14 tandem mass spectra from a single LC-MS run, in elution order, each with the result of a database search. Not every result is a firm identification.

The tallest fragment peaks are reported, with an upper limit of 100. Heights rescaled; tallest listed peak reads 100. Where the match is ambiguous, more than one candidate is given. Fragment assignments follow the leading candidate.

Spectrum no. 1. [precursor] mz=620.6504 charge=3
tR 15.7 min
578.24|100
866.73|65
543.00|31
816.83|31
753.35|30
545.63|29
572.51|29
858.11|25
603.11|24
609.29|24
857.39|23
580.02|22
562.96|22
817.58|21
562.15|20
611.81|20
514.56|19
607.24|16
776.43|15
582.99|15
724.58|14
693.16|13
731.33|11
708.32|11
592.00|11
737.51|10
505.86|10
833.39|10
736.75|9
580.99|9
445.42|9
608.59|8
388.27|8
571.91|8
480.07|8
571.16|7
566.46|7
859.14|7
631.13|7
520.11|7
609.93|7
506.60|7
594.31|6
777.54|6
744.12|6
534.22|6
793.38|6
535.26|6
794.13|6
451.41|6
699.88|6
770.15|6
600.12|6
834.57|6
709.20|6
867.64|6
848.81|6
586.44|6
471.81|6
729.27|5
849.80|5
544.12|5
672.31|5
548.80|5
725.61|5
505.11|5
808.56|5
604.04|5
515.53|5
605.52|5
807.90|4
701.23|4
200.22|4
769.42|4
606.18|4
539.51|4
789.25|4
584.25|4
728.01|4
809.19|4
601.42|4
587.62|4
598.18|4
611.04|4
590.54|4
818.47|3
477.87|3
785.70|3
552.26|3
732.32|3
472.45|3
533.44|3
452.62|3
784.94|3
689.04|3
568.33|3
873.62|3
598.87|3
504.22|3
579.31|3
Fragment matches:
545.63 → y10++
609.29 → y11++ +Q
866.73 → y16++
753.35 → b7-H2O
578.24 → y16+++ or b11-H2O++
857.39 → b16++ or y16-H2O++
Putative peptide: KENPSSQSTVN[+0.9840]SPVEKK
Confidence: 0.25
Close rivals: KEN[+0.9840]PSSQSTVNSPVEKK 0.10
Same sequence; the site is what is uncertain.

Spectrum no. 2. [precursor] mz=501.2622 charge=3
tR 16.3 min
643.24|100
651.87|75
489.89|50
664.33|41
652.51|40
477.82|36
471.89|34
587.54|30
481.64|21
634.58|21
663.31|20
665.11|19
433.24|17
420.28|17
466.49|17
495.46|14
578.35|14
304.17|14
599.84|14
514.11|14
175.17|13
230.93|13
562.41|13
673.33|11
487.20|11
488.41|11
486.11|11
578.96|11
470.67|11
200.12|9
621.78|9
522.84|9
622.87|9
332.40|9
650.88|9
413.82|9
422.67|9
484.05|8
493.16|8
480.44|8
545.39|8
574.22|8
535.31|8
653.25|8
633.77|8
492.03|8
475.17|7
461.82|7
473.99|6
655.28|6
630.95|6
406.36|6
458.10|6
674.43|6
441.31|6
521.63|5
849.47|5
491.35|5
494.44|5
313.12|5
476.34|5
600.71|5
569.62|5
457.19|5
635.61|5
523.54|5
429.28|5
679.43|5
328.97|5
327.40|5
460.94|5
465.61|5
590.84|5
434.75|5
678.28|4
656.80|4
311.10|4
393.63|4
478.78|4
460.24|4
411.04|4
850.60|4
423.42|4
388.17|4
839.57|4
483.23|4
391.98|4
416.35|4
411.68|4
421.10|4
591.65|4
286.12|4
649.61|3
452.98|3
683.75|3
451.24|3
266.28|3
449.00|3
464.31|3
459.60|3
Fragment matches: no ion series assigned
Putative peptide: no confident match

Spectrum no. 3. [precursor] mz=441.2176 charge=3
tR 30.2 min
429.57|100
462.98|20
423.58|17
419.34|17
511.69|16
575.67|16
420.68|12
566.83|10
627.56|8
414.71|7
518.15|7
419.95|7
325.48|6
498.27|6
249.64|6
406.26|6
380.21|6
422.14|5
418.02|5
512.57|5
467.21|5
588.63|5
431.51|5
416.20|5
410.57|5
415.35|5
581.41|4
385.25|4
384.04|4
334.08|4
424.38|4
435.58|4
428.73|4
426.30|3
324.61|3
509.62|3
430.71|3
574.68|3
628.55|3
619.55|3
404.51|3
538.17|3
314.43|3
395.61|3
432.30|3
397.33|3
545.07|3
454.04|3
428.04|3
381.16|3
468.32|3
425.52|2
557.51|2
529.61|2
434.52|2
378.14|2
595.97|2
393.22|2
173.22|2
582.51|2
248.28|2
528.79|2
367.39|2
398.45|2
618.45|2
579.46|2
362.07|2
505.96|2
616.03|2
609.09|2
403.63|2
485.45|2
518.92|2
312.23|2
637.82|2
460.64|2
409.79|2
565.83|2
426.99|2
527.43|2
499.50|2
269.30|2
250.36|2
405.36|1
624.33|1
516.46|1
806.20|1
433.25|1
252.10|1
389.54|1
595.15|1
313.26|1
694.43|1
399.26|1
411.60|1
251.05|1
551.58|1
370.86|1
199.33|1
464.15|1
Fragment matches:
248.28 → y2 +TK
385.25 → y3 +H
498.27 → y4 +L
419.34 → y7++ +PIE
462.98 → y8++ +S
575.67 → y10++ +NQ[-17.0265]
Putative peptide: GDNQ[-17.0265]SPIELHTK
Confidence: 0.50
Close rivals: GDN[-17.0265]QSPIELHTK 0.20
Same sequence; the site is what is uncertain.

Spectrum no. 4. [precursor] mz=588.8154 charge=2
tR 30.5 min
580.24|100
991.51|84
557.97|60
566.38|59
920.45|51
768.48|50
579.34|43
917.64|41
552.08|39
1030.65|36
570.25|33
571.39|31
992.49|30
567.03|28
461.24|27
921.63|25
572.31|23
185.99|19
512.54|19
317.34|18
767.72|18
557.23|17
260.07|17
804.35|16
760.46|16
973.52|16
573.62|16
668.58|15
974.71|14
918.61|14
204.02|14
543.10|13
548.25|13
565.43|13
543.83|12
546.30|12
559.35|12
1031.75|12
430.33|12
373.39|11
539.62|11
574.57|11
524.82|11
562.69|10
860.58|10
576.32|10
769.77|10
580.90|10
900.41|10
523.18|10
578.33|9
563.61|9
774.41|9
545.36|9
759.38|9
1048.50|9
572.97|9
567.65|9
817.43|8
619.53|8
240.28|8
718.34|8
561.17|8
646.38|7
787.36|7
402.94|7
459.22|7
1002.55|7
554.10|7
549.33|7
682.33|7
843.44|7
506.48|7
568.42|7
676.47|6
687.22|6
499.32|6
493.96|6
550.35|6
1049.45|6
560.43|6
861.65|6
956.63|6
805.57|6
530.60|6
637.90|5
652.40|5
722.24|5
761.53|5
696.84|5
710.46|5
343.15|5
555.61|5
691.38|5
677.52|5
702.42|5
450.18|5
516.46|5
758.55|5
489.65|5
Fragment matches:
260.07 → y2 +LK
373.39 → y3 +L
646.38 → y5 +C[+57.0215]L
760.46 → y6 +N
920.45 → y7 +C[+57.0215]
991.51 → y8 +A
691.38 → b5
804.35 → b6 +L
1030.65 → b8 +LL
240.28 → b2-NH3
787.36 → b6-NH3
900.41 → b7-NH3
1002.55 → a8
580.24 → precursor-H2O++
761.53 → y6 iso1
921.63 → y7 iso1
992.49 → y8 iso1
1031.75 → b8 iso1
Putative peptide: K[+57.0215]AC[+57.0215]NC[+57.0215]LLLK
Confidence: 0.65
Close rivals: [+57.0215]-KAC[+57.0215]NC[+57.0215]LLLK 0.05
Same sequence; the site is what is uncertain.

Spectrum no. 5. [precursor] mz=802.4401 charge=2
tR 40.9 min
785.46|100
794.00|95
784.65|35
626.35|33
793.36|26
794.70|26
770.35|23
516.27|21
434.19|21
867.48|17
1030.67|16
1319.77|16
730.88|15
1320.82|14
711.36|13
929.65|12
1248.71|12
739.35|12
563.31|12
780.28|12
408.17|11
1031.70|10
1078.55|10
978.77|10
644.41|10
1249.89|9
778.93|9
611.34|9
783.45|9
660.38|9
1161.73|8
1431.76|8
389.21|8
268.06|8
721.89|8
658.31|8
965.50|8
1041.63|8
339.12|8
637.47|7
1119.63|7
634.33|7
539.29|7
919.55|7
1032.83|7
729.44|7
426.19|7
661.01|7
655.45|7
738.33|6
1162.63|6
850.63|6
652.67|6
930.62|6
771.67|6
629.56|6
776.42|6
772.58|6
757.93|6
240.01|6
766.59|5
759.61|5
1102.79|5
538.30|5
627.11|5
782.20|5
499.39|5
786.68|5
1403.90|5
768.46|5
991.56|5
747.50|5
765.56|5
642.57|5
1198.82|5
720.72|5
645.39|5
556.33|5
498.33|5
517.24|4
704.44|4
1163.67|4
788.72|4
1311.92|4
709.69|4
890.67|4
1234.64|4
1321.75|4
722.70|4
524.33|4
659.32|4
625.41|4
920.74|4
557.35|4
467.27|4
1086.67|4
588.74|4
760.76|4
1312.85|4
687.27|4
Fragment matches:
389.21 → y3 +IEK
704.44 → y6 +TTI
929.65 → y8 +KP
1030.67 → y9 +T
516.27 → y9++
1161.73 → y10 +M
1248.71 → y11 +S
1319.77 → y12 +A
660.38 → y12++
1102.79 → b10
783.45 → y7-H2O
268.06 → b2-NH3
339.12 → b3-NH3
426.19 → b4-NH3
556.33 → b5-H2O
658.31 → b6-NH3
785.46 → b7-H2O
793.36 → precursor-H2O++
659.32 → b6-NH3 iso1
930.62 → y8 iso1
1031.70 → y9 iso1
1162.63 → y10 iso1
1249.89 → y11 iso1
1320.82 → y12 iso1
Putative peptide: [+57.0215]-QVASMTKPTTIIEK
Confidence: 0.25

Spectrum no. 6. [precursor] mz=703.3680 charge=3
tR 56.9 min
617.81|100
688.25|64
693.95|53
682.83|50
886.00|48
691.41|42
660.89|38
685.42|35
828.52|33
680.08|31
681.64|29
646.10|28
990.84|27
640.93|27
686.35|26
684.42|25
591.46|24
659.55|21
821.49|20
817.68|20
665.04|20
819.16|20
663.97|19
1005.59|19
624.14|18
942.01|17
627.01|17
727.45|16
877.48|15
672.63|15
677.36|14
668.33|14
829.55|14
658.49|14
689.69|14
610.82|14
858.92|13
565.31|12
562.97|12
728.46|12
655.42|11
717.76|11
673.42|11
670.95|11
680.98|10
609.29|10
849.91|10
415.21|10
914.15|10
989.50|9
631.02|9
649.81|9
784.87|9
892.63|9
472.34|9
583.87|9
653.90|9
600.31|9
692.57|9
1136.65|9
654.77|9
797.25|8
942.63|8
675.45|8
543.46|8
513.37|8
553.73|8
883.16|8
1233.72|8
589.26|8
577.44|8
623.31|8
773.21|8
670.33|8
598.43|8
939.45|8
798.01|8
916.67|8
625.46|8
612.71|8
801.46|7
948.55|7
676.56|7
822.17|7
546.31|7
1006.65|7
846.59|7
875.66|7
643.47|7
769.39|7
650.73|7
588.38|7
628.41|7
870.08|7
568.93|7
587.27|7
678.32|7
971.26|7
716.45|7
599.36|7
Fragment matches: no ion series assigned
Putative peptide: not identified

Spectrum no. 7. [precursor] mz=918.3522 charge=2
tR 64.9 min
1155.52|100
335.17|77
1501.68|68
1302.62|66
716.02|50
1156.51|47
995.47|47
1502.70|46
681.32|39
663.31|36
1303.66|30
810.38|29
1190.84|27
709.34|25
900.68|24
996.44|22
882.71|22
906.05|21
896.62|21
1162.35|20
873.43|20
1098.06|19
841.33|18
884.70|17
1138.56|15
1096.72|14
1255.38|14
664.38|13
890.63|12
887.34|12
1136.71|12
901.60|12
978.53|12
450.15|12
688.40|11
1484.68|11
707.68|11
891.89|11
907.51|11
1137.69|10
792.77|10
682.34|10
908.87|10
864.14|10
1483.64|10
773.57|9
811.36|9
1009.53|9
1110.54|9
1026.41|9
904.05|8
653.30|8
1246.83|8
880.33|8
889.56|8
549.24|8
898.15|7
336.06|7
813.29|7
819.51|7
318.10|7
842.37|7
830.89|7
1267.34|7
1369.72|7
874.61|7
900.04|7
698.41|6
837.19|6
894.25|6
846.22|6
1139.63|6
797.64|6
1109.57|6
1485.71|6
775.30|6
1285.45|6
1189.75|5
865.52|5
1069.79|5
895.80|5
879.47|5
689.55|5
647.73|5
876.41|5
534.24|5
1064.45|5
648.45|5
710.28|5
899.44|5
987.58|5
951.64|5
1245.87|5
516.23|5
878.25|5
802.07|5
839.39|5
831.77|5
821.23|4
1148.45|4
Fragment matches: no ion series assigned
Putative peptide: no peptide assigned

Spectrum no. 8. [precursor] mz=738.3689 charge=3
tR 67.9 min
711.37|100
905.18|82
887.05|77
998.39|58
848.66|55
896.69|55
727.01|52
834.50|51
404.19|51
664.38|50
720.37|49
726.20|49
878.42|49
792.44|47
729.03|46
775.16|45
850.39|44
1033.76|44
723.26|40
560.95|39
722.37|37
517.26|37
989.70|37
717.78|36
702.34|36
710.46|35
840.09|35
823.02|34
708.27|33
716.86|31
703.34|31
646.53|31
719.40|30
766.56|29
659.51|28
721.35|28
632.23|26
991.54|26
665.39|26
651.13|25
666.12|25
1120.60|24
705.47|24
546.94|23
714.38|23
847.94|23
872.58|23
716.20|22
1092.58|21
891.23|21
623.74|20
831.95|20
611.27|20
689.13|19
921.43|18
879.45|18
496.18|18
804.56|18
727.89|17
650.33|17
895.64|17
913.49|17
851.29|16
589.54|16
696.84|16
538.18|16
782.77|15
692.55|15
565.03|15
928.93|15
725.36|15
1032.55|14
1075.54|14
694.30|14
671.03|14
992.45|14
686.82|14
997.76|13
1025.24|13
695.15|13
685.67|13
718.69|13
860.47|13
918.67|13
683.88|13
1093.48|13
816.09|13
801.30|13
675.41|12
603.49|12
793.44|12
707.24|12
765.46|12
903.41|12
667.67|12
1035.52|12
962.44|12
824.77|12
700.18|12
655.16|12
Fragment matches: no ion series assigned
Putative peptide: no reliable match

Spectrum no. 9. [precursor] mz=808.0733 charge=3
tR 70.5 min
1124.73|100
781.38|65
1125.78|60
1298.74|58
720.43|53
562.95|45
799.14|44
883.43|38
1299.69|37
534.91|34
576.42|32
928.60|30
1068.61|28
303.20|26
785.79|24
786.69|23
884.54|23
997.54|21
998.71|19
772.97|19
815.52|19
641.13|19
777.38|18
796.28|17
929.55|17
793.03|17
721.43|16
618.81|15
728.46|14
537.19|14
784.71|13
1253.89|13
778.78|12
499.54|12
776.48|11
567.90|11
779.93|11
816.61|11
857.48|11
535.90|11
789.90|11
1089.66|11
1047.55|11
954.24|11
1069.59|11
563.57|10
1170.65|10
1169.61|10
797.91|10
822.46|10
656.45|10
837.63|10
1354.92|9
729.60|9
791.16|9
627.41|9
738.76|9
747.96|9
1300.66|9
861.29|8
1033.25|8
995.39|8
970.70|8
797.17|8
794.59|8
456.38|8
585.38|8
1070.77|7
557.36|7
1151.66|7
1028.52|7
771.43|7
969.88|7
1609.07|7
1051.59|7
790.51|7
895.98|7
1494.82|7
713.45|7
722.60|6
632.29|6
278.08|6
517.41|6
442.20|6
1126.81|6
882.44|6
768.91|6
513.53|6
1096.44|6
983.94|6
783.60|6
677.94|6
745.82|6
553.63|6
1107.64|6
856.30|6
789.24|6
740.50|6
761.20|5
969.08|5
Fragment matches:
303.20 → y2 +KR
728.46 → y5 +FYD
815.52 → y6 +S
928.60 → y7 +I
562.95 → y9++ +PV
1253.89 → y10 +E
627.41 → y10++
1354.92 → y11 +T
677.94 → y11++
713.45 → y12++ +A
983.94 → y16++
656.45 → y16+++
456.38 → b3 +[+57.0215]-RLE
557.36 → b4 +T
720.43 → b5 +Y
883.43 → b6 +Y
997.54 → b7 +N
499.54 → b7++
1068.61 → b8 +A
534.91 → b8++
1169.61 → b9 +T
585.38 → b9++
1298.74 → b10 +E
1494.82 → b12 +PV
747.96 → b12++
1107.64 → y9-NH3
1151.66 → b9-H2O
576.42 → b9-H2O++
641.13 → b10-H2O++
1124.73 → y9 or b18++
721.43 → b5 iso1
816.61 → y6 iso1
884.54 → b6 iso1
929.55 → y7 iso1
1069.59 → b8 iso1
1299.69 → b10 iso1
Putative peptide: [+57.0215]-RLETYYNATEPVISFYDKR
Confidence: 0.35
Close rivals: RLE[+57.0215]TYYNATEPVISFYDKR 0.30
Same sequence; the site is what is uncertain.

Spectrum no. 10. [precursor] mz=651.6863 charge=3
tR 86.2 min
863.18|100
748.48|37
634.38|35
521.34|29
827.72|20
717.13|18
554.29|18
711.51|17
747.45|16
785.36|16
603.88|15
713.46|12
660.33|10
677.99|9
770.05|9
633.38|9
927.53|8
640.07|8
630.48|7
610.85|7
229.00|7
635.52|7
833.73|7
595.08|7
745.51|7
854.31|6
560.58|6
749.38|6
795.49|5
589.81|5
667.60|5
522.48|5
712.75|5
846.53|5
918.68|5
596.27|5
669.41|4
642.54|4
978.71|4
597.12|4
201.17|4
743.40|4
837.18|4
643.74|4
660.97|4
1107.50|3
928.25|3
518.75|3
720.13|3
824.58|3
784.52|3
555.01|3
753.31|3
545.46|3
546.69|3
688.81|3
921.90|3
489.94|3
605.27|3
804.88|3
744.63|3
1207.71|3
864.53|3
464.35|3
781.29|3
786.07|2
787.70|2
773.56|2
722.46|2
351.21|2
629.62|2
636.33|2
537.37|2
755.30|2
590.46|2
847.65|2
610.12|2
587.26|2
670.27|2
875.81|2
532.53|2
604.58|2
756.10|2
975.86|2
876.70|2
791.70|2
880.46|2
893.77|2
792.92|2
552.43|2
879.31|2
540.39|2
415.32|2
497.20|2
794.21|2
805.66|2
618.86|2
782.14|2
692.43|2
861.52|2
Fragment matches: no ion series assigned
Putative peptide: no reliable match

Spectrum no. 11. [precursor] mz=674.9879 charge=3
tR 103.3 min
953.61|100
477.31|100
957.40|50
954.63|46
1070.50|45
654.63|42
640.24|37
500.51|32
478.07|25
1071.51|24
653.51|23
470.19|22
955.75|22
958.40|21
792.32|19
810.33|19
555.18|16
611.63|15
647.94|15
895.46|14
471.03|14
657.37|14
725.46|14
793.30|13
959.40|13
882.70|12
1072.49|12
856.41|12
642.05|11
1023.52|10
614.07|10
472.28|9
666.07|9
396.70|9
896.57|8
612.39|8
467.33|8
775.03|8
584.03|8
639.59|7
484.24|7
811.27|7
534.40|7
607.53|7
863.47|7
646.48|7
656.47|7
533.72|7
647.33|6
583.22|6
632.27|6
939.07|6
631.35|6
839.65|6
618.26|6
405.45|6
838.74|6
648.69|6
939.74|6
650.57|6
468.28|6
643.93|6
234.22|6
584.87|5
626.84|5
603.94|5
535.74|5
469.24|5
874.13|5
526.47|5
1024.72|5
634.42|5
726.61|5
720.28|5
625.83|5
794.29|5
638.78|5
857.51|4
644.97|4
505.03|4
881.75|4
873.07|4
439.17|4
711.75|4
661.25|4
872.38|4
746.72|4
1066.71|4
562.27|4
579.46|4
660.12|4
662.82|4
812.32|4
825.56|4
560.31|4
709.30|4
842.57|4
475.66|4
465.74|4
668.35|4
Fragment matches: no ion series assigned
Putative peptide: not identified

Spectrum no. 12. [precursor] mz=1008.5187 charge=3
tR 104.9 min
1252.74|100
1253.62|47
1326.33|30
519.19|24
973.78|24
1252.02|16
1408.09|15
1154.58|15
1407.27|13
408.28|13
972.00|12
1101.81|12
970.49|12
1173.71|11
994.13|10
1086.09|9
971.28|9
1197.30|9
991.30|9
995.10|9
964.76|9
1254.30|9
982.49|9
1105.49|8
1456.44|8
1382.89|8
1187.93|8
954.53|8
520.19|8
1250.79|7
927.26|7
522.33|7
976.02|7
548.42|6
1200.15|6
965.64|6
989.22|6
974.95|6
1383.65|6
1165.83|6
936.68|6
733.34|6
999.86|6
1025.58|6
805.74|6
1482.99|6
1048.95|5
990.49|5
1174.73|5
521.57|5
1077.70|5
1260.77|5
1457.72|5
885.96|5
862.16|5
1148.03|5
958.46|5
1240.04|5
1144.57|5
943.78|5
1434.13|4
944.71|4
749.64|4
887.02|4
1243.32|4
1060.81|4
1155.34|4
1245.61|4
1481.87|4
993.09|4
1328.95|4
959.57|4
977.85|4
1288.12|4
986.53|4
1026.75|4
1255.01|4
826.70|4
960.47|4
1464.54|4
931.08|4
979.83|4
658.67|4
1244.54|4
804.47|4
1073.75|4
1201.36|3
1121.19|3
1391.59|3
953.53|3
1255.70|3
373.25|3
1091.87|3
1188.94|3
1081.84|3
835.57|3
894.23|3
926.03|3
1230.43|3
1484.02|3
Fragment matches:
519.19 → y4
733.34 → y6 +TL
1025.58 → y8 +YE
1154.58 → y9 +E
1481.87 → y12 +VEV
926.03 → y15++ +LQK
982.49 → y16++ +I
1252.02 → y21++
1407.27 → y23++ +YF
1173.71 → b10
973.78 → y16-H2O++
991.30 → b17-H2O++
520.19 → y4 iso1
1026.75 → y8 iso1
1174.73 → b10 iso1
Putative peptide: IPYFPANQEILQKVEVEYETLPGW[+31.9898]K
Confidence: 0.85

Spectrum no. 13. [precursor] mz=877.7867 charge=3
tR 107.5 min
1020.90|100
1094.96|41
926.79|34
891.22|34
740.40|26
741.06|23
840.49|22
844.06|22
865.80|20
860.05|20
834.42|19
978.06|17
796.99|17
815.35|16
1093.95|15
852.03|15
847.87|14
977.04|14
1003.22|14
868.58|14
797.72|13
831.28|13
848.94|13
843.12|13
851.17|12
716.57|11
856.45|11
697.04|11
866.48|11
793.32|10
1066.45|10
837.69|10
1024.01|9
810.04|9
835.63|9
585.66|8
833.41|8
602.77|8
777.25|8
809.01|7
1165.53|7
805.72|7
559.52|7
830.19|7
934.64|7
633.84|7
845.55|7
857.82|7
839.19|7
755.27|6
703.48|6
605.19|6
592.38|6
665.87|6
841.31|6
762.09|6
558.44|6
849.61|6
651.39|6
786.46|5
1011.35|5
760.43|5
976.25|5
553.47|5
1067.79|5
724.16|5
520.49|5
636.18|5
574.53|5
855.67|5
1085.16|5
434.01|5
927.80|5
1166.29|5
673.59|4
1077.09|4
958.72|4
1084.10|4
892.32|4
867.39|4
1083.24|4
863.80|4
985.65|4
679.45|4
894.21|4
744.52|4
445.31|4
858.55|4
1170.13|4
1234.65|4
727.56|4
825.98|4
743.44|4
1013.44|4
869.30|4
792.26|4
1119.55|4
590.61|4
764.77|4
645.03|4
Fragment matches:
716.57 → y6
985.65 → y8 +LR
697.04 → y11++ +PFY
740.40 → y12++ +S
796.99 → y13++ +L
840.49 → y14++ +S
891.22 → y15++ +T
926.79 → y16++ +A
977.04 → y17++ +T
1020.90 → y18++ +S
1093.95 → y19++ +F
445.31 → b4
592.38 → b5 +F
833.41 → b8-H2O
Putative peptide: ESDLFSTATSLSPFYLRPPSFLR
Confidence: 0.99

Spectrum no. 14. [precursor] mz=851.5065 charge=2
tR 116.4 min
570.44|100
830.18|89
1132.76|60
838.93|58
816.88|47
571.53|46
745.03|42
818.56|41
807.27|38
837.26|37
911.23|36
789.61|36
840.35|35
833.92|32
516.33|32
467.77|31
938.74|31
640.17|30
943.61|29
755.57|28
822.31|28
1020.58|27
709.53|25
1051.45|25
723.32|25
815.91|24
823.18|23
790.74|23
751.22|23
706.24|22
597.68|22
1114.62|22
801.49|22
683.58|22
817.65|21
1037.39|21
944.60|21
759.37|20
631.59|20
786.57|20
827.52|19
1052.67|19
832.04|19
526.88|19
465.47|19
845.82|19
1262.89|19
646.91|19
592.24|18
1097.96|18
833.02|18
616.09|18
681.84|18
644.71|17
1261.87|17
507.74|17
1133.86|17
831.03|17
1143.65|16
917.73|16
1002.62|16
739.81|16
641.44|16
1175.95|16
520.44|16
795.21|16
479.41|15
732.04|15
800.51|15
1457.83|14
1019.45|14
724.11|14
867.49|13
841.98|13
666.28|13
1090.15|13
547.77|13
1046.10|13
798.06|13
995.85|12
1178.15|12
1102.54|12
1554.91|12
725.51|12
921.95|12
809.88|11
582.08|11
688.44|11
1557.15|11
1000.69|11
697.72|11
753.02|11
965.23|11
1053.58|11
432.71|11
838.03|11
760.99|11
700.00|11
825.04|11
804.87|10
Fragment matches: no ion series assigned
Putative peptide: no confident match

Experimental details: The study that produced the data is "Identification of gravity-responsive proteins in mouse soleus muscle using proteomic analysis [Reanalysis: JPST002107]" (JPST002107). Source organism: Mus musculus. Experimental condition: strain: C57BL/6J; material: soleus muscle; treatment: hypergravity. Proteolytic enzyme: trypsin. Spectra were acquired on LTQ Orbitrap Elite. Expect fragment mass errors of up to 0.5 m/z.